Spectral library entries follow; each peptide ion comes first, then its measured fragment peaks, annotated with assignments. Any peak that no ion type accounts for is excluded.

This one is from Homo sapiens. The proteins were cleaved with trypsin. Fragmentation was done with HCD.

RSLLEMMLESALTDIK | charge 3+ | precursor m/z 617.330
(129.102 0.23) (y1-H2O)
(130.086 0.08) (y1-NH3)
(147.113 0.24) (y1)
(173.128 0.09) (int(SL-CO))
(185.128 0.07) (int(AL))
(197.128 0.04) (int(LT-H2O))
(199.071 0.08) (int(ES-H2O))
(201.123 0.07) (int(SL))
(215.139 0.11) (int(LT))
(217.082 0.07) (int(ES))
(243.134 0.21) (int(LE))
(260.196 0.35) (y2)
(272.160 0.08) (int(SAL))
(312.155 0.14) (int(LES-H2O))
(330.166 0.20) (int(LES))
(357.224 0.05) (b3)
(373.208 0.06) (int(SALT))
(375.224 0.11) (y3)
(401.203 0.08) (int(LESA))
(470.308 0.11) (b4)
(476.271 0.34) (y4)
(571.355 0.06) (a5)
(589.355 0.18) (y5)
(599.350 0.98) (b5)
(660.392 0.18) (y6)
(702.396 0.20) (a6)
(729.418 0.08) (y7-H2O)
(730.390 1.00) (b6)
(747.424 0.54) (y7)
(833.435 0.52) (a7)
(858.452 0.15) (y8-H2O)
(861.430 0.98) (b7)
(876.466 0.32) (y8)
(946.517 0.20) (a8)
(974.519 0.25) (b8)
(989.553 0.19) (y9)
(1103.565 0.05) (b9)
(1104.569 0.05) (b9 M+1)
Chance of being right: 99%

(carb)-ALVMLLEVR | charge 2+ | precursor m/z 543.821
(157.108 0.01) (y1-H2O)
(158.093 0.04) (y1-NH3)
(175.119 0.16) (y1)
(185.165 0.08) (int(LV-CO))
(199.180 0.03) (int(LL-CO))
(200.139 0.11) (a2)
(201.123 0.02) (int(EV-CO))
(203.121 0.04) (int(VM-CO))
(213.160 0.03) (int(LV))
(215.139 0.01) (int(LE-CO))
(217.136 0.05) (int(ML-CO))
(227.175 0.03) (int(LL))
(228.134 0.74) (b2)
(229.118 0.02) (int(EV))
(231.116 0.04) (int(VM))
(243.134 0.06) (int(LE))
(245.131 0.05) (int(ML))
(257.161 0.08) (y2-NH3)
(274.187 0.29) (y2)
(299.208 0.04) (a3)
(327.202 0.33) (b3)
(344.200 0.04) (int(LVM))
(356.218 0.03) (int(LLE))
(386.203 0.03) (y3-NH3)
(403.229 0.13) (y3)
(457.282 0.01) (int(LVML))
(458.243 0.07) (b4)
(487.257 0.05) (int(MLLE))
(499.288 0.04) (y4-NH3)
(516.313 0.26) (y4)
(629.397 0.42) (y5)
(760.438 1.00) (y6)
(859.506 0.40) (y7)
(972.587 0.05) (y8)
Chance of being right: 99%